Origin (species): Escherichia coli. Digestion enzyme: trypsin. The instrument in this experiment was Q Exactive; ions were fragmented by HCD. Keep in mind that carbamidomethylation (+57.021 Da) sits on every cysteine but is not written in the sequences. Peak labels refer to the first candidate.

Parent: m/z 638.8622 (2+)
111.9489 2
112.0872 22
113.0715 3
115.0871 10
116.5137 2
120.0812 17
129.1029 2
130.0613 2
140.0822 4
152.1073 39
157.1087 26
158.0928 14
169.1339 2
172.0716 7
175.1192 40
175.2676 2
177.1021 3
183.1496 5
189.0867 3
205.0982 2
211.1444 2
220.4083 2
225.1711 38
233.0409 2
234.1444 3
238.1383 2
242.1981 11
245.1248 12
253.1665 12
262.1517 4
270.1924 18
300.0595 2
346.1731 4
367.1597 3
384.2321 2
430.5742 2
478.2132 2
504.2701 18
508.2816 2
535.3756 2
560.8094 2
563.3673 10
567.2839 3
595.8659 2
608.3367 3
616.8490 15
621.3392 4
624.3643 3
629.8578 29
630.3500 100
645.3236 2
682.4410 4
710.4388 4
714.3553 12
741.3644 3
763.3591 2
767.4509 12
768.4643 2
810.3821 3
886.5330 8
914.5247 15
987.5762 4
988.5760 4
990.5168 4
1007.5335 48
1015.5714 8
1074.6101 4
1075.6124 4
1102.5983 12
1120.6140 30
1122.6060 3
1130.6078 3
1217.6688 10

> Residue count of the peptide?
It contains 10 residues.

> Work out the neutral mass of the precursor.
1275.710 Da, obtained as 2 × (m/z − 1.00728).

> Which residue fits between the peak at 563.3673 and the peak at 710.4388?
The gap equals 147.0715 and corresponds to phenylalanine (F), which has a residue mass of 147.0684.

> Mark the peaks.
y1+ 175.12
y2+ 262.15
y5+ 567.28
y6+ 714.36
y8+ 1007.53
y8++ 504.27
y9+ 1120.61
y9++ 560.81
b2+ 270.19
b4+ 563.37
b5+ 710.44
b6+ 767.45
b6++ 384.23
b7+ 914.52
b8+ 1015.57
b8++ 508.28
b9+ 1102.60
y1-H2O+ 157.11
y1-NH3+ 158.09
y2-NH3+ 245.12
y3-NH3+ 346.17
y8-NH3+ 990.52
b2-NH3+ 253.17
a2+ 242.20
a4+ 535.38
a5+ 682.44
a7+ 886.53
a8+ 987.58
a9+ 1074.61
precursor-H2O++ 629.86
precursor-NH3++ 630.35
FG-CO internal 177.10
LP-CO internal 183.15
TS internal 189.09
FG internal 205.10
LP internal 211.14
immonium R-NH3 112.09
immonium F 120.08
a8+ isotope 988.58
a9+ isotope 1075.61

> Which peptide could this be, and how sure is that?
1. RLPK[Crotonyl]FGFTSR: high, 99%

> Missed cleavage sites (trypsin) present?
The chain stayed uncut after R1, which makes 1.

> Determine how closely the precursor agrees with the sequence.
Calculated m/z 638.8617 implies an error of +0.8 ppm.